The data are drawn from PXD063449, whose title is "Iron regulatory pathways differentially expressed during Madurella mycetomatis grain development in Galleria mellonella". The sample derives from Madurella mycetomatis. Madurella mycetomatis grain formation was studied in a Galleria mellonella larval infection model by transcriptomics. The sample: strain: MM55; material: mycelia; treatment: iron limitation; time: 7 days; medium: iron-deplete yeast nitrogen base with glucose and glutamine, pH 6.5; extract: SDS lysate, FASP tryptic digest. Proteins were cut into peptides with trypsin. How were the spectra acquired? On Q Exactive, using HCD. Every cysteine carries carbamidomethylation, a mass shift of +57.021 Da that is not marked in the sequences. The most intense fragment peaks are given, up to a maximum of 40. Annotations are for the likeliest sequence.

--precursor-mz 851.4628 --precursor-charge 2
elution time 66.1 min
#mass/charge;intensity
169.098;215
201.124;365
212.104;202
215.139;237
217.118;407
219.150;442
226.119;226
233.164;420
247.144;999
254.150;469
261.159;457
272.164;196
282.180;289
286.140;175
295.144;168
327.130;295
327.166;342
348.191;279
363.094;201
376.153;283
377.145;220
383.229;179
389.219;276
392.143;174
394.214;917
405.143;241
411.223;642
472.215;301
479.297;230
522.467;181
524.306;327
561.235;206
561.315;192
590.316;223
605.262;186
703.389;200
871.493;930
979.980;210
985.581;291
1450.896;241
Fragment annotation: y2 = 261.159, y3 = 348.191, y5 = 590.316, y6 = 703.389, y8 = 871.493, b2 = 201.124, b3 = 272.164, b6 = 605.262, b3-H2O = 254.150, b5-H2O = 472.215, internal M[Oxidation]DI = 376.153, internal AAM[Oxidation]D = 405.143, internal PALE = 411.223
Potential peptides:
1) ISAAM[Oxidation]DIIPALEISNK 90%
Modified residues: oxidation on M5
Theoretical neutral mass: 1700.9019 Da
Explained intensity: 37%
Cleavages seen: 8 of 15
Neutral mass: 1700.911 Da
Order not fixed by the main ion series: I1-S2, A4-D6, P9-A10, E12-I13, N15-K16